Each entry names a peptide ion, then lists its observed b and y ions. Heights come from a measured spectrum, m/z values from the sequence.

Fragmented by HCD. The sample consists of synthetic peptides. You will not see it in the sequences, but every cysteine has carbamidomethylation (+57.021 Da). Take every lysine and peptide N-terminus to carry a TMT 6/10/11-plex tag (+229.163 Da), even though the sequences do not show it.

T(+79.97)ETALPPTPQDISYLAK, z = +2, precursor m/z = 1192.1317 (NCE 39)
376.276 / 100 "y_1"
411.184 / 30 "b_1"
447.313 / 48 "y_2"
540.227 / 13 "b_2"
560.397 / 39 "y_3"
632.361 / 51 "y_9^2"
641.274 / 11 "b_3"
712.312 / 39 "b_4"
723.460 / 23 "y_4"
779.938 / 53 "y_12^2"
810.492 / 53 "y_5"
825.396 / 65 "b_5"
922.448 / 3 "b_6"
923.576 / 38 "y_6"
1038.603 / 13 "y_7"
1263.715 / 55 "y_9"
1364.762 / 11 "y_10"
1461.815 / 18 "y_11"
1558.868 / 81 "y_12"

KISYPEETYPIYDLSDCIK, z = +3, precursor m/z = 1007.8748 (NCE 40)
294.218 / 10 "b_1^2"
350.760 / 14 "b_2^2"
376.276 / 100 "y_1"
394.276 / 52 "b_3^2"
475.807 / 63 "b_4^2"
489.360 / 30 "y_2"
524.334 / 8 "b_5^2"
587.428 / 68 "b_1"
588.855 / 71 "b_6^2"
649.390 / 76 "y_3"
653.376 / 92 "b_7^2"
700.512 / 30 "b_2"
703.900 / 52 "b_8^2"
764.417 / 28 "y_4"
785.432 / 6 "b_9^2"
787.544 / 44 "b_3"
851.449 / 54 "y_5"
950.608 / 57 "b_4"
964.534 / 30 "y_6"
1079.560 / 23 "y_7"
1176.703 / 12 "b_6"
1242.624 / 24 "y_8"
1305.745 / 17 "b_7"
1355.708 / 5 "y_9"
1406.793 / 9 "b_8"
1452.761 / 10 "y_10"
1569.856 / 2 "b_9"

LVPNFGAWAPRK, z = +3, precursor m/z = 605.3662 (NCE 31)
315.218 / 5 "y_3^2"
343.254 / 35 "b_1"
350.737 / 3 "y_4^2"
376.276 / 7 "y_1"
442.323 / 44 "b_2"
443.777 / 3 "y_5^2"
479.295 / 1 "y_6^2"
507.806 / 2 "y_7^2"
581.340 / 4 "y_8^2"
629.430 / 4 "y_3"
638.362 / 3 "y_9^2"
653.418 / 8 "b_4"
686.888 / 100 "y_10^2"
736.422 / 31 "y_11^2"
857.508 / 4 "b_6"
886.546 / 2 "y_5"
928.545 / 18 "b_7"
1014.605 / 2 "y_7"
1114.625 / 2 "b_8"
1185.662 / 2 "b_9"
1372.769 / 4 "y_10"